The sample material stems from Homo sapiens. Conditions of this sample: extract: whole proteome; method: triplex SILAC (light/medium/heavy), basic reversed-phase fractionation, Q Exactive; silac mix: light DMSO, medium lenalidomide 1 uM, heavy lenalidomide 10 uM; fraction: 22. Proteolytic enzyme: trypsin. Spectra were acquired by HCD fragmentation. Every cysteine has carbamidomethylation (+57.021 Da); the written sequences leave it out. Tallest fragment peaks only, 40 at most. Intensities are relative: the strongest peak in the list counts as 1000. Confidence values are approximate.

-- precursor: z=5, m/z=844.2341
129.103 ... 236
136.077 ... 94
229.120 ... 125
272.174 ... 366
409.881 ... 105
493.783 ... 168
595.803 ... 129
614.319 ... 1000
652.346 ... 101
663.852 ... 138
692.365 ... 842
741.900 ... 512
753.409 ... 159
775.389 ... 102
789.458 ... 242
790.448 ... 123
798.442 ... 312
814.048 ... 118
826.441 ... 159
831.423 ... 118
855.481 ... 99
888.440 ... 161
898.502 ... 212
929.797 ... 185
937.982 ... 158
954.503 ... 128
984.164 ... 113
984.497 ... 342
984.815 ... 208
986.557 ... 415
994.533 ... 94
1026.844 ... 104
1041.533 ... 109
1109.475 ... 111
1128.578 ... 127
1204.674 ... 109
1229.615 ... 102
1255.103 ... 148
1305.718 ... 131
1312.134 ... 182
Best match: IKVSQAAAELQQYCMQNACKDALLVGVPAGSNPFREPR (good, 90%)
Molecular formula: C181H294N54O56S3
Precursor mass error: +8.6 ppm
Stretches of unproven order: I1-E9, L10-Q11, Q12-Y13, C14-A22, P28-E36, P37-R38
Marked peaks: immonium Y (136.077), y2 (272.174), y11+++ (409.881), y11++ (614.319), y12++ (663.852), y13++ (692.365), y14++ (741.900), y15++ (798.442), b9 (898.502), y25+++ (929.797), y8-H2O (984.497), y27+++ (1026.844), y9-H2O (1041.533), b22++ (1255.103)